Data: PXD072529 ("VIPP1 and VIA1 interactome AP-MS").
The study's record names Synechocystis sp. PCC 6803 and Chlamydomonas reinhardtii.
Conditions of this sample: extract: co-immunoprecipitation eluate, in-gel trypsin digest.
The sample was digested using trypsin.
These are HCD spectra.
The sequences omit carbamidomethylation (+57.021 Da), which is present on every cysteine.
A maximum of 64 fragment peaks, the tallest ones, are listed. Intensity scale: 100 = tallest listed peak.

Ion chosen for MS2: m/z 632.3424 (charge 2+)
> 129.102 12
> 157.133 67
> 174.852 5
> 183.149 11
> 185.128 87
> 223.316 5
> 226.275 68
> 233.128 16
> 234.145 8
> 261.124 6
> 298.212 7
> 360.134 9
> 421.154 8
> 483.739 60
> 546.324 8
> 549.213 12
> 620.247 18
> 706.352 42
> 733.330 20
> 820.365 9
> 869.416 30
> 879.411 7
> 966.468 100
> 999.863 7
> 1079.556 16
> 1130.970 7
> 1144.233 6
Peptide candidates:
  AILPYCQALSK: 0.99
Mods: only the fixed ones | Molecular formula: C57H94N14O16S | Theoretical neutral mass: 1262.6693 Da | Backbone bonds with an ion: 6 of 10 | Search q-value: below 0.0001 | Residues the ladder does not order: A1-I2, Q7-L9, S10-K11
Ions assigned:
234.145,y2
546.324,y5
706.352,y6
869.416,y7
966.468,y8
483.739,y8(2+)
1079.556,y9
185.128,b2
298.212,b3
129.102,y1-18
157.133,a2
233.128,int. PY-28
261.124,int. PY
360.134,int. CQA
421.154,int. PYC
549.213,int. PYCQ
620.247,int. PYCQA
733.330,int. PYCQAL